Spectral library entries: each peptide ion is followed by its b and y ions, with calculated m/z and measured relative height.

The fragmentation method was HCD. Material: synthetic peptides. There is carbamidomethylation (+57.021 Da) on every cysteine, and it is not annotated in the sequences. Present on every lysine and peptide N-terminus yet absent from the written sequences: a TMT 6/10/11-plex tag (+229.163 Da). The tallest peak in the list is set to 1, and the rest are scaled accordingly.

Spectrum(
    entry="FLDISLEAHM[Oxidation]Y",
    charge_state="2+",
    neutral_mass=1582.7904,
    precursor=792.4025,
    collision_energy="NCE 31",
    Mz=np.array([329.117,377.239,466.175,490.323,537.213,605.350,628.348,666.255,701.866,718.434,805.466,866.371,918.550,979.455,1047.592,1118.630,1207.566,1255.688]),
    relInt=np.array([0.120,0.060,0.140,0.040,0.090,0.270,0.420,0.020,0.240,0.140,0.240,0.020,0.170,0.040,0.620,1.000,0.020,0.070]),
    annotation=["y2","b1","y3","b2","y4","b3","b9 2+","y5","b10 2+","b4","b5","y7","b6","y8","b7","b8","y10","b9"]
)

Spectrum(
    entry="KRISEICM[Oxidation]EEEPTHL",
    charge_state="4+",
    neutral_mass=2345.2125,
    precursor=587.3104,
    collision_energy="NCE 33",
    Mz=np.array([132.102,234.134,248.515,269.161,294.218,315.220,358.234,370.208,372.268,395.929,449.272,467.261,472.326,498.284,501.216,536.848,541.298,581.231,584.313,587.428,593.390,596.304,627.327,659.678,673.405,693.360,725.346,746.923,811.444,854.389,875.965,940.487,1001.424]),
    relInt=np.array([0.040,0.120,0.020,0.810,0.010,0.020,0.320,0.150,0.020,0.140,1.000,0.760,0.020,0.530,0.020,0.520,0.770,0.040,0.680,0.400,0.450,0.190,0.510,0.040,0.410,0.050,0.220,0.170,0.170,0.160,0.120,0.210,0.040]),
    annotation=["y1","y4 2+","b2 3+","y2","b1 2+","b4 3+","b5 3+","y3","b2 2+","b6 3+","b7 3+","y4","b4 2+","b8 3+","y8 2+","b5 2+","b9 3+","y9 2+","b10 3+","b1","b6 2+","y5","b11 3+","b12 3+","b7 2+","b13 3+","y6","b8 2+","b9 2+","y7","b10 2+","b11 2+","y8"]
)

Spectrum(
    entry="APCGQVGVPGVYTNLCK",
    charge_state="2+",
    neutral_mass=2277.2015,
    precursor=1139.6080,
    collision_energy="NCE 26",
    Mz=np.array([301.207,376.276,398.260,536.306,558.291,615.312,640.847,649.390,743.371,763.433,842.439,864.481,899.461,989.508,998.529,1027.544,1095.582,1126.613,1152.603,1183.634,1251.672,1280.687,1379.755,1414.735,1436.777,1515.783,1535.845,1629.826,1720.925,1742.910,1978.009]),
    relInt=np.array([0.310,0.100,0.010,0.120,0.030,0.040,0.020,0.070,0.140,0.070,0.180,0.090,0.190,0.180,0.650,0.130,0.010,0.030,0.020,0.040,0.060,1.000,0.050,0.030,0.200,0.010,0.050,0.010,0.020,0.010,0.060]),
    annotation=["b1","y1","b2","y2","b3","b4","y9 2+","y3","b5","y4","b6","y5","b7","y16 2+","b8","y6","b9","y7","b10","y8","b11","y9","y10","b12","y11","b13","y12","b14","y14","b15","y16"]
)

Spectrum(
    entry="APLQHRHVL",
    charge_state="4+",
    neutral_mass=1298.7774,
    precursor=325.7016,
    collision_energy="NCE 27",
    Mz=np.array([132.102,231.170,301.207,331.198,357.212,368.229,395.228,398.260,451.770,466.785,500.296,511.344,524.330,535.314,661.389,789.448]),
    relInt=np.array([0.030,0.040,1.000,0.070,0.030,0.010,0.050,0.030,0.090,0.060,0.020,0.040,0.030,0.070,0.080,0.020]),
    annotation=["y1","y2","b1","y5 2+","b7 3+","y3","y6 2+","b2","y7 2+","b6 2+","y8 2+","b3","y4","b7 2+","y5","y6"]
)

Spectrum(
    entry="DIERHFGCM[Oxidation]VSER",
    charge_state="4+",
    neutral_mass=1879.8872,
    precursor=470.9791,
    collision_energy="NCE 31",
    Mz=np.array([175.119,196.100,245.635,294.166,304.162,319.152,343.189,345.197,362.196,372.216,391.194,399.168,415.540,440.746,458.281,464.551,490.262,512.906,514.280,542.790,587.324,622.806,637.297,696.324,743.425,797.328,854.349]),
    relInt=np.array([0.240,0.020,0.010,0.020,0.100,0.020,0.030,0.110,0.150,0.110,1.000,0.020,0.210,0.310,0.020,0.080,0.500,0.020,0.090,0.400,0.040,0.560,0.080,0.210,0.030,0.010,0.020]),
    annotation=["y1","y3 2+","y4 2+","b5 3+","y2","y5 2+","b6 3+","b1","b7 3+","b4 2+","y3","y6 2+","b8 3+","b5 2+","b2","b9 3+","y4","y12 3+","b6 2+","b7 2+","b3","b8 2+","y5","b9 2+","b4","y6","y7"]
)

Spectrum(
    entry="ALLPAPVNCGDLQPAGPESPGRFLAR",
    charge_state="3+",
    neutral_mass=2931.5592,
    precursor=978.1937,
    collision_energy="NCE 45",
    Mz=np.array([175.119,246.156,301.207,359.240,408.746,414.291,506.309,527.375,565.309,593.820,624.428,629.339,677.865,695.465,798.436,816.484,891.586,903.516,1005.629,1119.558,1129.611,1186.633,1203.603,1337.708,1354.723,1578.851]),
    relInt=np.array([0.230,0.040,0.980,0.040,0.020,1.000,0.090,0.890,0.020,0.030,0.100,0.010,0.090,0.540,0.070,0.030,0.040,0.050,0.020,0.010,0.010,0.020,0.010,0.180,0.050,0.020]),
    annotation=["y1","y2","b1","y3","y7 2+","b2","y4","b3","y10 2+","y11 2+","b4","y12 2+","y13 2+","b5","y15 2+","y7","b7","y8","b8","y21 2+","y10","y11","y23 2+","b11","y13","b13"]
)

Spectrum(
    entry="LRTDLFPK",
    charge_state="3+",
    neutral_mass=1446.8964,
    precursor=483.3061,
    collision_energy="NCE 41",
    Mz=np.array([237.168,250.181,300.705,343.254,358.219,376.276,414.761,473.328,488.295,536.821,600.403,620.397,715.430,733.481,828.514,949.556,975.582]),
    relInt=np.array([0.120,0.070,0.030,0.050,1.000,0.300,0.070,0.760,0.050,0.010,0.010,0.060,0.200,0.050,0.070,0.010,0.050]),
    annotation=["y2 2+","b2 2+","b3 2+","b1","b4 2+","y1","b5 2+","y2","b6 2+","b7 2+","b3","y3","b4","y4","b5","y6","b6"]
)

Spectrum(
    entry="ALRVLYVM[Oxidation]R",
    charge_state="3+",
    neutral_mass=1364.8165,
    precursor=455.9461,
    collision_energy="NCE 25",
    Mz=np.array([175.119,285.700,292.647,301.207,322.154,335.234,391.776,414.291,421.223,473.308,522.842,584.286,596.360,697.370,796.439,945.608,1044.677]),
    relInt=np.array([0.720,1.000,0.040,0.120,0.060,0.120,0.170,0.170,0.200,0.420,0.960,0.500,0.980,0.240,0.190,0.050,0.040]),
    annotation=["y1","b3 2+","y4 2+","b1","y2","b4 2+","b5 2+","b2","y3","b6 2+","b7 2+","y4","b8 2+","y5","y6","b6","b7"]
)

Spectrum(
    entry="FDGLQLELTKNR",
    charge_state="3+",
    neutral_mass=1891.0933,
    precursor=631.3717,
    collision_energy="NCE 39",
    Mz=np.array([175.119,289.162,323.714,374.237,377.239,430.779,492.266,495.301,549.287,551.843,615.872,646.420,662.371,672.414,700.925,747.467,758.438,790.430,802.477,859.498,860.552,903.514,989.594,1032.556,1102.678,1145.640,1230.737,1400.842,1515.869]),
    relInt=np.array([0.350,0.100,0.020,0.060,0.200,0.290,0.760,0.050,1.000,0.050,0.070,0.060,0.830,0.040,0.300,0.170,0.110,0.850,0.030,0.160,0.260,0.180,0.280,0.260,0.240,0.040,0.140,0.060,0.050]),
    annotation=["y1","y2","y3 2+","y4 2+","b1","y5 2+","b2","y6 2+","b3","y7 2+","y8 2+","y3","b4","y9 2+","y10 2+","y4","y11 2+","b5","b10 2+","b11 2+","y5","b6","y6","b7","y7","b8","y8","y10","y11"]
)

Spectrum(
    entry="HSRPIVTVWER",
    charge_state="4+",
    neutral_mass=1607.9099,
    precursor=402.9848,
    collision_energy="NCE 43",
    Mz=np.array([175.119,184.118,236.477,245.624,274.171,304.162,305.685,354.211,367.229,410.753,454.261,460.287,490.241,510.811,589.309,610.362,690.357,707.415,820.499]),
    relInt=np.array([1.000,0.070,0.020,0.010,0.010,0.500,0.380,0.260,0.270,0.640,0.090,0.170,0.920,0.040,0.150,0.050,0.060,0.030,0.050]),
    annotation=["y1","b1 2+","b4 3+","y3 2+","b5 3+","y2","b3 2+","b4 2+","b1","b5 2+","b2","b6 2+","y3","b7 2+","y4","b3","y5","b4","b5"]
)